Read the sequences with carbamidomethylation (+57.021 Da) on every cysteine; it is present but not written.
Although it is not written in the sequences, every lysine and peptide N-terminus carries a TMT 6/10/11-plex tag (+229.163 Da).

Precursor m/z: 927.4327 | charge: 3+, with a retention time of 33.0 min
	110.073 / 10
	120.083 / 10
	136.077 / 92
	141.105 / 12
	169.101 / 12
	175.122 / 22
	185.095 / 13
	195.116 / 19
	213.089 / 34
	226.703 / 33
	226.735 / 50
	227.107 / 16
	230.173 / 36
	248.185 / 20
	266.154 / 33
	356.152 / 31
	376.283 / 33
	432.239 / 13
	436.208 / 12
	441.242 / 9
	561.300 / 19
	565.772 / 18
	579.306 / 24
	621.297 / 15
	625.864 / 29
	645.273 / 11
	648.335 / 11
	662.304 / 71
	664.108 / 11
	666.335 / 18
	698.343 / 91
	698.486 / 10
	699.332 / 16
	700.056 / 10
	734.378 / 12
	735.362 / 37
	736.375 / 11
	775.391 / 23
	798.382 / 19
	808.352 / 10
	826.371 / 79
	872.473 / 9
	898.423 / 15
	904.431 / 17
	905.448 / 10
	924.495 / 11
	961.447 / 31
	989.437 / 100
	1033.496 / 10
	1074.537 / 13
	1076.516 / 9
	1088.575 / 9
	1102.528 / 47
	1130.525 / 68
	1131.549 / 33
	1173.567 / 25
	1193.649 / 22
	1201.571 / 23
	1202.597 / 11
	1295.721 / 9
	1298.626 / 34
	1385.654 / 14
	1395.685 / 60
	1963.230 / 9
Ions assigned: 175.122 = y1, 436.208 = y3, 662.304 = y5, 775.391 = y6, 904.431 = y7, 1033.496 = y8, 1130.525 = y9, 565.772 = y9++, 1201.571 = y10, 1298.626 = y11, 1395.685 = y12, 698.343 = y12++, 432.239 = b2, 579.306 = b3, 666.335 = b4, 826.371 = b5, 989.437 = b6, 1102.528 = b7, 1173.567 = b8, 1385.654 = b10, 645.273 = y5-NH3, 561.300 = b3-H2O, 648.335 = b4-H2O, 808.352 = b5-H2O, 798.382 = a5, 961.447 = a6, 1074.537 = a7, 141.105 = internal AP-CO, 169.101 = internal AP, 185.095 = internal PD-CO, 195.116 = internal PP, 213.089 = internal PD, 227.107 = internal PE, 266.154 = internal PPA, 356.152 = internal PEE, 441.242 = internal IPET, 621.297 = internal PPAPEE, 120.083 = F immonium, 136.077 = Y immonium, 230.173 = whole tag, 905.448 = y7 M+1
Ranking:
  DSFSCYIAPDPPAPEEIPETCR, 0.90
Modifications: only the fixed ones
Elemental formula: C118[13C]4H183N28[15N]O41S2
Neutral mass: 2779.276 Da
Order not shown by the fragments: D1-S2, P9-D10, P18-E19, T20-C21

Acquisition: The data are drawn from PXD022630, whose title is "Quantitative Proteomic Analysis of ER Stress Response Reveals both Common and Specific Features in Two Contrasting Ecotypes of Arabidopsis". Sample species: Arabidopsis thaliana. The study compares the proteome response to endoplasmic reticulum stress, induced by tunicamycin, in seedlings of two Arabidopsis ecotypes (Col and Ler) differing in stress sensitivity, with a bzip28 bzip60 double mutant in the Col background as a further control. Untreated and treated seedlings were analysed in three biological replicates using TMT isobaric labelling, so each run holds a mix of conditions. Conditions of this sample: material: whole seedlings. The protease here was trypsin. The mass spectrometer used was Q Exactive, with HCD as the fragmentation method.